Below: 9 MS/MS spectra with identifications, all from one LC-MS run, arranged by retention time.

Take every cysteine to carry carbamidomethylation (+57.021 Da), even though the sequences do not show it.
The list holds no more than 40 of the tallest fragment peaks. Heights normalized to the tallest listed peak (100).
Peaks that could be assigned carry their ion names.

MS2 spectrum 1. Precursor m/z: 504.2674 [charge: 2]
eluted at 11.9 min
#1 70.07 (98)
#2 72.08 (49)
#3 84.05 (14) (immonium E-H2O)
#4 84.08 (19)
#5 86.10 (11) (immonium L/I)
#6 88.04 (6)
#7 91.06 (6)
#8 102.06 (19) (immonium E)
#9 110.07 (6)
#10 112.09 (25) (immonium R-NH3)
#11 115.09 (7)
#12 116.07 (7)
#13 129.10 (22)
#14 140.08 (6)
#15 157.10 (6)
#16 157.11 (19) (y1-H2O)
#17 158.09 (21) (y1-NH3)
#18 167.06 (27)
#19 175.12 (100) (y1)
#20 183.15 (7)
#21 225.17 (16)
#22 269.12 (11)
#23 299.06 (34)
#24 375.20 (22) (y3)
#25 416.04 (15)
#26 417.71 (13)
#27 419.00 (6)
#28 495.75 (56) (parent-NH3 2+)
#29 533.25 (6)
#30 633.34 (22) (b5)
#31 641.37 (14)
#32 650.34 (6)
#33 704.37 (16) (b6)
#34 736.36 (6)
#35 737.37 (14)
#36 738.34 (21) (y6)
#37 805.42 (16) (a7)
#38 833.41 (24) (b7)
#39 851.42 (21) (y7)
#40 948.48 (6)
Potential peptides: {"RIYAEAER": "very strong, 99%"}
Mods: none; Molecular formula: C43H70N14O14; Matched intensity: 50%; Cleavages seen: 5 of 7; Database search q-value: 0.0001; Protein: Small ribosomal subunit protein uS4 (rpsD, A1BA23); Order taken from the database: Y3-E5

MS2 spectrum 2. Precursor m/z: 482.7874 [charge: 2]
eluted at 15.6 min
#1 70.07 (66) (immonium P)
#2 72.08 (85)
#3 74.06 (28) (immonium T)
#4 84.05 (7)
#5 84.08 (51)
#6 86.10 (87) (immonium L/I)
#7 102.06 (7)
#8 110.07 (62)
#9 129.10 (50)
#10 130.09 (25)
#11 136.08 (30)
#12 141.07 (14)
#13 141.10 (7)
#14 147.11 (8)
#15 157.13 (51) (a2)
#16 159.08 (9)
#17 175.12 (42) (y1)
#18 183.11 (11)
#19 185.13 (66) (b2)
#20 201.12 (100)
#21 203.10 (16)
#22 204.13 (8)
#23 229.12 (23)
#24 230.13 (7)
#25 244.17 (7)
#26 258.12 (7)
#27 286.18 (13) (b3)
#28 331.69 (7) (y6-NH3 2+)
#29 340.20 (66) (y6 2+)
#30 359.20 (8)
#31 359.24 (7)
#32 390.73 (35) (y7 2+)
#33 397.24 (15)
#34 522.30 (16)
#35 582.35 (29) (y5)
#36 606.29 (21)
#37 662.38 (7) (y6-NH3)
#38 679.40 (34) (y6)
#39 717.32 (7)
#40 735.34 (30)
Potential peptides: {"AITPPGRPR": "very strong, 99%"}
Mods: none; Molecular formula: C42H73N15O11; Matched intensity: 45%; Cleavages seen: 4 of 8; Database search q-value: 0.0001; Protein: NUDIX hydrolase (Pden_3980, A1B952); Order taken from the database: A1-I2, P5-P8

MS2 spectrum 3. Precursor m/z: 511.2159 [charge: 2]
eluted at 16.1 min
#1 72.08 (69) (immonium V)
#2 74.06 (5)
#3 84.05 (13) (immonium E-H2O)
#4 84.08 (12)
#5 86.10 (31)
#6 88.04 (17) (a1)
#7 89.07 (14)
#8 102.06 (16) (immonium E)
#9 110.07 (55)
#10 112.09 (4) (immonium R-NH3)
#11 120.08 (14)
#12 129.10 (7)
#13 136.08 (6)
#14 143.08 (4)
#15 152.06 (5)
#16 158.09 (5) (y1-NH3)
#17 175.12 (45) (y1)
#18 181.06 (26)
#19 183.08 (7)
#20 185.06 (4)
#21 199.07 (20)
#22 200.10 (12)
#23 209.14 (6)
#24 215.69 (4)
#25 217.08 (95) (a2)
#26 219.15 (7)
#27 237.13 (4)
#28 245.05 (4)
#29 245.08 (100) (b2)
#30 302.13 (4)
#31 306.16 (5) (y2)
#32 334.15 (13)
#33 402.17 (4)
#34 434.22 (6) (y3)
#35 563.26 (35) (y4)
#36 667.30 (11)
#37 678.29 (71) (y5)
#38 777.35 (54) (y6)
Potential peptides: {"DEVDEQMR": "very strong, 99%"}
Mods: none; Molecular formula: C39H64N12O18S; Matched intensity: 66%; Cleavages seen: 6 of 7; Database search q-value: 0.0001; Protein: GumN family protein (Pden_3656, A1B879); Order taken from the database: D1-E2

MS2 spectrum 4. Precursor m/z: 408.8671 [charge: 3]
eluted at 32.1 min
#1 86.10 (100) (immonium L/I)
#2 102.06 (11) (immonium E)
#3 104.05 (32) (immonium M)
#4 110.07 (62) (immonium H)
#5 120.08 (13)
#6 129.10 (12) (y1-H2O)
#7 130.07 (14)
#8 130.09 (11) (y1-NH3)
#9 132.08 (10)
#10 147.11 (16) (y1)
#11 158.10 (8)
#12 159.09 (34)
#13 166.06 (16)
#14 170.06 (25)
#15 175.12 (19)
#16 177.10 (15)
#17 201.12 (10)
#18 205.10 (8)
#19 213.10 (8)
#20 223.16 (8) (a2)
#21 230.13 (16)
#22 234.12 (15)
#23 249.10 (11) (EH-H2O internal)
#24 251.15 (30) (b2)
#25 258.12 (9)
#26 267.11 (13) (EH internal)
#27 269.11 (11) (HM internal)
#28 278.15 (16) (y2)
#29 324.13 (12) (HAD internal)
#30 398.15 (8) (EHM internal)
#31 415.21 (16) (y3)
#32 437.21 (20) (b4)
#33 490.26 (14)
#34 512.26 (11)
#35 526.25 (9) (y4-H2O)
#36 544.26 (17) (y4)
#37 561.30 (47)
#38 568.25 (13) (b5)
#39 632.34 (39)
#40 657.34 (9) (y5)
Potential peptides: {"LHADMLEHMK": "very strong, 99%"}
Mods: none; Molecular formula: C52H85N15O15S2; Matched intensity: 57%; Cleavages seen: 7 of 9; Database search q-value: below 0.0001; Protein: Phosphoenolpyruvate carboxykinase (ATP) (pckA, A1B5Z2); Order taken from the database: L1-H2, A3-D4

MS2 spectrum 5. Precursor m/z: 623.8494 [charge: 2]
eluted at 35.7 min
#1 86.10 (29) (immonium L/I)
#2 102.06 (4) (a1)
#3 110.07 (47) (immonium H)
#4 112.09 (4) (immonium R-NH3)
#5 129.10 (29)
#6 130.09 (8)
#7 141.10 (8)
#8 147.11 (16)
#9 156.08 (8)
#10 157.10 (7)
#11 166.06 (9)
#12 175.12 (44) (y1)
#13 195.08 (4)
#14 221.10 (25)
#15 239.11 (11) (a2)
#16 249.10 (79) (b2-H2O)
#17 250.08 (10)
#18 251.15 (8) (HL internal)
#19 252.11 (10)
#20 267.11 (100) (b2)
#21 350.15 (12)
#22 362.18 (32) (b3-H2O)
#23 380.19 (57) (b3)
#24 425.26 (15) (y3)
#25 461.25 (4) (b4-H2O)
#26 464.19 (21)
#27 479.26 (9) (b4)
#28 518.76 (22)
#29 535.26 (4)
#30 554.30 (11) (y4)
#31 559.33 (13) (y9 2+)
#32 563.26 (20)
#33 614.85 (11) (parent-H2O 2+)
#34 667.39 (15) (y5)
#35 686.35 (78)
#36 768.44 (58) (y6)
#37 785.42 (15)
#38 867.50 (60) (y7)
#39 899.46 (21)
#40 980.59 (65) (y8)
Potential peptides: {"EHLVTLEHLR": "very strong, 99%"}
Mods: none; Molecular formula: C55H91N17O16; Matched intensity: 67%; Cleavages seen: 8 of 9; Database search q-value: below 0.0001; Protein: Protein translocase subunit SecA (secA, A1B592); Order taken from the database: H8-L9

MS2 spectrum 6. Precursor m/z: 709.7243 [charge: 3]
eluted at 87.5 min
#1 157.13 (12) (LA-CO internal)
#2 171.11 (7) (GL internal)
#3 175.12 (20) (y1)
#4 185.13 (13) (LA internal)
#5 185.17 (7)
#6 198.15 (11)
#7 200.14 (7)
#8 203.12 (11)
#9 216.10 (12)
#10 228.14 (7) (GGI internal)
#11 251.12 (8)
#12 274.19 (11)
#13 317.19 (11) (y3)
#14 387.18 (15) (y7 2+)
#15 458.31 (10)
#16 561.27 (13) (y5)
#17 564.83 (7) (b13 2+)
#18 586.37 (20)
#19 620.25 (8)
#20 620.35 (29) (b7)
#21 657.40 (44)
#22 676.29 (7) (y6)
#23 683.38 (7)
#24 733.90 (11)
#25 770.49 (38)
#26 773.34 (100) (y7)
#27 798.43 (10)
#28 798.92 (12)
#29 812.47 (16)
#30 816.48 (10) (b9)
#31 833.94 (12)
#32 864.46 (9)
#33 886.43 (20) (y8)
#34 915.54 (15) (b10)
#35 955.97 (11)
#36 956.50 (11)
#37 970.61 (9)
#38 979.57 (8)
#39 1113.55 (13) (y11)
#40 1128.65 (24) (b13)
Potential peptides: {"AAGLAHVPVVVGGIIPDEDAAR": "very strong, 99%"}
Mods: none; Molecular formula: C94H155N27O29; Matched intensity: 52%; Cleavages seen: 11 of 21; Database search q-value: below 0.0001; Protein: Methylmalonyl-CoA mutase (Pden_3875, A1B8U7); Order taken from the database: A1-V7, P8-V9, E18-D19

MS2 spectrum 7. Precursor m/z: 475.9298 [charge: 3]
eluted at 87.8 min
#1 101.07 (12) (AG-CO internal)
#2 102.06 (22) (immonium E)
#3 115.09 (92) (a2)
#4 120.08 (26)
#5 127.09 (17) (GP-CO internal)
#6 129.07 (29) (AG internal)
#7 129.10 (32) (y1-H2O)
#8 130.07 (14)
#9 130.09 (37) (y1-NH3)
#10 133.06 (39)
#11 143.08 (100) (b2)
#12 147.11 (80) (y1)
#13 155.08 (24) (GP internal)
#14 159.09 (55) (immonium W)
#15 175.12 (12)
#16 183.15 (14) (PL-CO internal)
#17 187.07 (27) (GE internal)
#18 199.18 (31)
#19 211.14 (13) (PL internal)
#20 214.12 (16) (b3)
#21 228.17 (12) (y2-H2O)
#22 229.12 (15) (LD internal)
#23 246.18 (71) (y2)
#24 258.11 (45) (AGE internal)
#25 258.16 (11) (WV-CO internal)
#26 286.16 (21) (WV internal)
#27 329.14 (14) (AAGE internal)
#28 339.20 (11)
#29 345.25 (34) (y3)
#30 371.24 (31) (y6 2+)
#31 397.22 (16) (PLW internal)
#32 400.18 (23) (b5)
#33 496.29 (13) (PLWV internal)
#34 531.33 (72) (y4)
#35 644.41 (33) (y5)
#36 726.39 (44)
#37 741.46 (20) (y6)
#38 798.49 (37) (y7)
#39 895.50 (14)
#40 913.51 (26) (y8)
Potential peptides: {"AAAGELDGPLWVVK": "very strong, 99%"}
Mods: none; Molecular formula: C66H104N16O19; Matched intensity: 85%; Cleavages seen: 11 of 13; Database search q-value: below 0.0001; Protein: Succinate--CoA ligase [ADP-forming] subunit beta (sucC, A1AZH7); Order taken from the database: G4-E5

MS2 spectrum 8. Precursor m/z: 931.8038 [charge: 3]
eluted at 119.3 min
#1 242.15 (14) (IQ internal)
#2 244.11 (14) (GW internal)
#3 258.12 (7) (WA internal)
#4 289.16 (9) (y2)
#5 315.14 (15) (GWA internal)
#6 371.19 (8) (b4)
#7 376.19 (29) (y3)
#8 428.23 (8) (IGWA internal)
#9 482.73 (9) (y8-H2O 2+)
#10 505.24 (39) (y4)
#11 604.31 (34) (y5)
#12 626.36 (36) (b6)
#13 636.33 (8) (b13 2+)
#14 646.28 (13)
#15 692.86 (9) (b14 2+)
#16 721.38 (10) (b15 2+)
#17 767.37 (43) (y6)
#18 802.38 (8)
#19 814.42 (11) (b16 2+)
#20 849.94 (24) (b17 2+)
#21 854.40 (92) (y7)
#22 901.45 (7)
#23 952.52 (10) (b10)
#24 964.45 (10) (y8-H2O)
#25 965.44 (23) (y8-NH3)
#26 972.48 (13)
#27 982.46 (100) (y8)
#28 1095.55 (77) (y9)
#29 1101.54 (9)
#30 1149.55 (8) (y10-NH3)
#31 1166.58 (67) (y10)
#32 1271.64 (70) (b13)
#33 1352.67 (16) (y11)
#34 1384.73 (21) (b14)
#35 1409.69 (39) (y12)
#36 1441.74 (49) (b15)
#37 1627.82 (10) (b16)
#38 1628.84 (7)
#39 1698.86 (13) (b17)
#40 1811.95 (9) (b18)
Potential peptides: {"GIEAVRPGATFGDIGWAIQSYVESNR": "very strong, 98%"}
Mods: none; Molecular formula: C124H189N35O39; Matched intensity: 94%; Cleavages seen: 15 of 25; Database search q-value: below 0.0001; Protein: Methionine aminopeptidase (map, A1B3H7); Order taken from the database: G1-A4, V5-R6, P7-T10, F11-D13, N25-R26

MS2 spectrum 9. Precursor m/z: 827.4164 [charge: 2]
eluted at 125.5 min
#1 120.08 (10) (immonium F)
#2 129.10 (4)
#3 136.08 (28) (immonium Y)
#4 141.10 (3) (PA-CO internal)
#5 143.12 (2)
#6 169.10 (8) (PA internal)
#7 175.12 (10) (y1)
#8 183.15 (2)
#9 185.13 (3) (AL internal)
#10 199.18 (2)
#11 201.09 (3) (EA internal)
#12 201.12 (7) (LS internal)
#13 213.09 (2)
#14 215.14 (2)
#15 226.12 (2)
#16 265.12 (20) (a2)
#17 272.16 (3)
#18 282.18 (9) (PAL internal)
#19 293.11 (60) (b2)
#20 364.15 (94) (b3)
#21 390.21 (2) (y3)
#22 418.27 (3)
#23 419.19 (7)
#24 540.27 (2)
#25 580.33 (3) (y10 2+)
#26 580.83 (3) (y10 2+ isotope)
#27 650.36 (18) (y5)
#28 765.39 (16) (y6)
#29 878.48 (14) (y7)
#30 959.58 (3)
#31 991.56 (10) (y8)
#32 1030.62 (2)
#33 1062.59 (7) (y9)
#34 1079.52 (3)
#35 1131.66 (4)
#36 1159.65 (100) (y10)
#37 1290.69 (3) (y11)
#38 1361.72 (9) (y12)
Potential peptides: {"YEAMPALIDFLSQR": "very strong, 99%"}
Mods: none; Molecular formula: C75H116N18O22S; Matched intensity: 91%; Cleavages seen: 10 of 13; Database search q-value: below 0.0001; Protein: Gamma-glutamyl kinase (Pden_3871, A1B8U3); Order taken from the database: Y1-E2, F10-L11, S12-Q13

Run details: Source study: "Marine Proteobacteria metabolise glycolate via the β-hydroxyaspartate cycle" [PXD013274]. The sample is from Paracoccus denitrificans PD1222. Sample conditions: strain: PD1222; material: cells; time: mid-exponential phase; extract: SDS lysate, tryptic peptides (SP3). The protease here was trypsin. Instrument used: Q Exactive.